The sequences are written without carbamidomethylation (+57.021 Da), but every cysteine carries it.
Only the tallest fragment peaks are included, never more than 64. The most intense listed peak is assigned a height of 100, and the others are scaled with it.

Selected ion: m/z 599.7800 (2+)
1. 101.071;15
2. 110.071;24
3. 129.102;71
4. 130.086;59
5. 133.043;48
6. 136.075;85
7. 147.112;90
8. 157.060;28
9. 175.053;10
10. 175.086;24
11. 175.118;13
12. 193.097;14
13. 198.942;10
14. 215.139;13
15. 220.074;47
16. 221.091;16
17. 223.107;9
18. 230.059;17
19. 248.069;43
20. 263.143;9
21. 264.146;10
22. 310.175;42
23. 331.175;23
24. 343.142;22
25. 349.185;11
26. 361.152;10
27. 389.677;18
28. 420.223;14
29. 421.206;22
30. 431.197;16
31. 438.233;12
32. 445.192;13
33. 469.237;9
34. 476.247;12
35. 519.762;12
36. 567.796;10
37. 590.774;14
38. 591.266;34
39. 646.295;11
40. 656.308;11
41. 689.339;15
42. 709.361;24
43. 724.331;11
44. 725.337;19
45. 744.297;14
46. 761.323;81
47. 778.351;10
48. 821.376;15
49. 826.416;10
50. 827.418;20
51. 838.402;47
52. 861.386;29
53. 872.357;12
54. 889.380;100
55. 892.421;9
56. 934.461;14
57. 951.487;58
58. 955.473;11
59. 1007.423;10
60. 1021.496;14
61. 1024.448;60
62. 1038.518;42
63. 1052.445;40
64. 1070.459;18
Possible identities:
* CSIERDQYK, probability 0.99
PTMs: only the fixed ones
Bond coverage: 8 of 8
Observed mass: 1197.545 Da
Fragment annotation: {"immonium Q": 101.071, "y1-H2O": 129.102, "y1-NH3": 130.086, "a1": 133.043, "immonium Y": 136.075, "y1": 147.112, "a2": 220.074, "b2-H2O": 230.059, "b2": 248.069, "y2": 310.175, "b3-H2O": 343.142, "b3": 361.152, "y3-H2O": 420.223, "y3-NH3": 421.206, "y3": 438.233, "b7²⁺": 445.192, "y7²⁺": 476.247, "y8²⁺": 519.762, "p-H2O²⁺": 590.774, "p-NH3²⁺": 591.266, "b5": 646.295, "y5": 709.361, "b6-NH3": 744.297, "b6": 761.323, "y6-NH3": 821.376, "y6": 838.402, "a7": 861.386, "b7-NH3": 872.357, "b7": 889.380, "y7-NH3": 934.461, "y7": 951.487, "y8-NH3": 1021.496, "a8": 1024.448, "y8": 1038.518, "b8": 1052.445}

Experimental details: Sample: Homo sapiens. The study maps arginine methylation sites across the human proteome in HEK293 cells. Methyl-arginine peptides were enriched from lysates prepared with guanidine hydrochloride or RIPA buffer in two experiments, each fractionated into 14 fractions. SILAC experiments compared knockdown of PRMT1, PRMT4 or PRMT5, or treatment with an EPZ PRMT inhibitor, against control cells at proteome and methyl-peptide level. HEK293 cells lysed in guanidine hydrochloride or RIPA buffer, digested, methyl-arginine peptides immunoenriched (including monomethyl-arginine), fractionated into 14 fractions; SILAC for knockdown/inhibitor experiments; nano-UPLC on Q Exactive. Sample conditions: strain: HEK293; material: cells; extract: total proteome; method: SILAC labelling; fraction: 08. Proteolytic enzyme: trypsin. Fragmentation by HCD.